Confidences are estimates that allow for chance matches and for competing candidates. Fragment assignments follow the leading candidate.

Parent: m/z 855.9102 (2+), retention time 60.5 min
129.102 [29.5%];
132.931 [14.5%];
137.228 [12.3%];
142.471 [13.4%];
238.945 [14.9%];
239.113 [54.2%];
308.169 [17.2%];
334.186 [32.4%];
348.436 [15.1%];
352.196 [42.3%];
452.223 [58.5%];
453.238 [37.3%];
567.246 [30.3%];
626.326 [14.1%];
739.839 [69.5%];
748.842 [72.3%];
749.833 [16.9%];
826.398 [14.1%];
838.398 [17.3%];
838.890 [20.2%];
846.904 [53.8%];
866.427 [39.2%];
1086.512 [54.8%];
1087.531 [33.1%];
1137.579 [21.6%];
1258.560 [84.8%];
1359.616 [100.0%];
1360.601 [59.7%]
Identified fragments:
| m/z | ion |
|---|---|
| 452.223 | y3 +YNR |
| 567.246 | y4 +D |
| 866.427 | y7 +SLV |
| 1086.512 | y9 +GY |
| 1258.560 | y11 +GD |
| 1359.616 | y12 +T |
| 748.842 | y13(2+) +H |
| 352.196 | b3 +LTH |
| 453.238 | b4 +T |
| 739.839 | y13-18(2+) |
| 334.186 | b3-18 |
| 846.904 | p-18(2+) |
| 239.113 | int(TH) |
Possible sequences:
- LTHTGDGYSLVDYNR (firm)
Mods: none | Molecular formula: C74H111N21O26 | Theoretical neutral mass: 1709.8009 Da | Intensity explained: 70% | Bonds covered: 7 of 14 | Neutral mass: 1709.806 Da | Order not fixed by the main ion series: L1-T2, G5-D6, G7-Y8, S9-V11, Y13-R15

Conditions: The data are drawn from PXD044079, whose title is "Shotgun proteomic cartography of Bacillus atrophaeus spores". This one is from Bacillus atrophaeus ATCC 9372. The sample: strain: ATCC 9372; material: spores; extract: SDS-PAGE single band, trypsin digest. For digestion, trypsin was used. Run on Q Exactive HF.